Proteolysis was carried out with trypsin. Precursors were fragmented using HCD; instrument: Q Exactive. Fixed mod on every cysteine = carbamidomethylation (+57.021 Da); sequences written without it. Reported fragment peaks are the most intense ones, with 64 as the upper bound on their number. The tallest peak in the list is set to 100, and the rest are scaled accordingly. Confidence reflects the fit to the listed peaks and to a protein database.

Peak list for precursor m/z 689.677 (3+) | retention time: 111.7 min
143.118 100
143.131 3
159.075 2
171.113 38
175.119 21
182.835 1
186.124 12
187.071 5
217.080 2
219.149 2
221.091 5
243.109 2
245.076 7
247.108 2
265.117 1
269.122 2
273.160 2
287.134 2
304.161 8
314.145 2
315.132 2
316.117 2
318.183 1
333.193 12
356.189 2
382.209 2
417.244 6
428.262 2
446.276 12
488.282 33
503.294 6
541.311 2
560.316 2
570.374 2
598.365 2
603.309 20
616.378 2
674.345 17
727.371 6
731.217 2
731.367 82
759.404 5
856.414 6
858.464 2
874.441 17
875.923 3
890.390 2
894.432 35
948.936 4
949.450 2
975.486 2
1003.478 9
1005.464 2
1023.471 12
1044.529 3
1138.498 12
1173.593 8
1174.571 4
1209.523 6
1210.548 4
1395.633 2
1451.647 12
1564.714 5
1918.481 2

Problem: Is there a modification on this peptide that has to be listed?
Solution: Modifications to report: none.

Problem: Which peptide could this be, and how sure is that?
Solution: AVFGKIGGQADEYGADALER
Certainty: 99%

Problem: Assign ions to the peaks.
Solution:
143.118: a2
159.075: AD-CO internal
171.113: b2
175.119: y1
186.124: GK internal
187.071: AD internal
217.080: DE-CO internal
221.091: YG internal
243.109: GGQ internal
245.076: DE internal
287.134: y2-NH3
304.161: y2
314.145: GGQA internal
315.132: QAD internal
318.183: b3
333.193: FGK internal
356.189: IGGQ internal
417.244: y3
446.276: FGKI internal
488.282: y4
503.294: b5
598.365: b6-H2O
603.309: y5
616.378: b6
674.345: y6
731.367: y7
894.432: y8
1005.464: y9-H2O
1023.471: y9
1138.498: y10
1173.593: b12
1209.523: y11
1451.647: y14
1564.714: y15

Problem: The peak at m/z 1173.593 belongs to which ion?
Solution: What appears at m/z 1173.593 is b12, namely the first 12 residues (AVFGKIGGQADE), charge 1+.

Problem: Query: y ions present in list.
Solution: y1, y2, y3, y4, y5, y6, y7, y8, y9, y10, y11, y14 and y15.

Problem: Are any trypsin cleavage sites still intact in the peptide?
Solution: The count is 1, after K5.